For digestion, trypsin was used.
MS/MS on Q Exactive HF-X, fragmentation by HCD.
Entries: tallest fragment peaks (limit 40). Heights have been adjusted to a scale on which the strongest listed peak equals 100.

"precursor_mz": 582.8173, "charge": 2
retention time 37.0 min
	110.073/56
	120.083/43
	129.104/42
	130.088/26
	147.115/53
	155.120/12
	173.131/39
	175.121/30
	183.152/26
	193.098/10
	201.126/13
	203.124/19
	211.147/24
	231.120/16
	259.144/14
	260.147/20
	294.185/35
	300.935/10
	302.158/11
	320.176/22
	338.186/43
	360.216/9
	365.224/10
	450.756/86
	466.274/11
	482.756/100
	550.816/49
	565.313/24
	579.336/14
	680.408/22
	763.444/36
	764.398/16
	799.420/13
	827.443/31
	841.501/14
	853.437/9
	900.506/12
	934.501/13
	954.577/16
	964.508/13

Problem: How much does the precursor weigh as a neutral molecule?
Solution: The neutral mass is 1163.620 Da, from (m/z − 1.00728) × 2.

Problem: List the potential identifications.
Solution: SLHM[+15.9949]TITAFK (almost certain)

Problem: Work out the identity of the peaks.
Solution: y1 +K = 147.115 | y2 +F = 294.185 | y3 +A = 365.224 | y4 +T = 466.274 | y6 +TI = 680.408 | y7 +M[+15.9949] = 827.443 | y8 +H = 964.508 | y8^2 = 482.756 | b2 +SL = 201.126 | b3 +H = 338.186 | y1-H2O = 129.104 | y1-NH3 = 130.088 | y7-CH4SO = 763.444 | y8-CH4SO = 900.506 | y8-CH4SO^2 = 450.756 | b3-H2O = 320.176 | b8-H2O = 853.437 | a2 = 173.131 | parent-CH4SO^2 = 550.816 | imm(H) = 110.073 | imm(F) = 120.083

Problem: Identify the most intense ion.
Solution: The identity of the m/z 482.756 peak is y8^2: the last 8 residues (HMTITAFK), charge 2+.

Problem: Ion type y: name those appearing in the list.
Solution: y1, y2, y3, y4, y6, y7 and y8.

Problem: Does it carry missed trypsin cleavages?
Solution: No missed cleavages.

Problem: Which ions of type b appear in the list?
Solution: b2 and b3.